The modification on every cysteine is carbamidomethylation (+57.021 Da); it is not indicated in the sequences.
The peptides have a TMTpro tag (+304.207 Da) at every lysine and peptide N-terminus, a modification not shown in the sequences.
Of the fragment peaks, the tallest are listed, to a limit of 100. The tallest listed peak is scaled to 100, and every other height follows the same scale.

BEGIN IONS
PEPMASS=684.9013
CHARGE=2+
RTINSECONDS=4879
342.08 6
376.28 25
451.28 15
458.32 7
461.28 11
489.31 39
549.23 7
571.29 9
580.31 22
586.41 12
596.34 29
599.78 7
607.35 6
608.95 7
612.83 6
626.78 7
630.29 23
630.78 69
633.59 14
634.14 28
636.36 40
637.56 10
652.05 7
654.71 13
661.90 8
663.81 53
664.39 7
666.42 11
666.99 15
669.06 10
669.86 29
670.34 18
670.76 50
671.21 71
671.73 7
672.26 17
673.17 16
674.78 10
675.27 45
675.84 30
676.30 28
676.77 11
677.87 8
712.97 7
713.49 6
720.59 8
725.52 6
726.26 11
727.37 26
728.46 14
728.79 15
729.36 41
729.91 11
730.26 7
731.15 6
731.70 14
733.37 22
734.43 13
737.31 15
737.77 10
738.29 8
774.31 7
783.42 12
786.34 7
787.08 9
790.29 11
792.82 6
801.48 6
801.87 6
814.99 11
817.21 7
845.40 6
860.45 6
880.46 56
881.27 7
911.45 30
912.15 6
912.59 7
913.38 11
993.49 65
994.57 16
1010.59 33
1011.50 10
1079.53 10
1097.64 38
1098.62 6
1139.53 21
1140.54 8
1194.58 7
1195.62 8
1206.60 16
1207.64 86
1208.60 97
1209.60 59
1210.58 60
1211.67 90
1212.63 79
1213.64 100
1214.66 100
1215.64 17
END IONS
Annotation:
ion	m/z
y4	458.32
y5	586.41
y6	733.37
y7	880.46
y8	993.49
b1	376.28
b2	489.31
b3	636.36
b4	783.42
b5	911.45
b6	1010.59
b7	1097.64
b8	1194.58
y3-NH3	342.08
b7-H2O	1079.53
a2	461.28
p-H2O++	675.84
b3 isotope	637.56
y6 isotope	734.43
y7 isotope	881.27
y8 isotope	994.57
b6 isotope	1011.50
b7 isotope	1098.62
Match: AIFFQVSPR, 99%
Modifications: only the fixed ones
Monoisotopic mass: 1367.7886 Da
Cleavages seen: 8 of 8
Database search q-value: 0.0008
Peptide ends: one end was not made by the enzyme

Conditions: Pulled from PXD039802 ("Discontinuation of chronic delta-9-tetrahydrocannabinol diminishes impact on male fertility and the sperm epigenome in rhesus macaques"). The sample was taken from Macaca mulatta. Conditions of this sample: run type: fraction series; material: seminal fluid; mixed conditions: pre-THC, moderate THC, heavy THC and post-discontinuation samples plus pooled reference. Enzyme: trypsin. The experiment used Orbitrap Fusion as its mass spectrometer. Fragment tolerance: 0.5 m/z.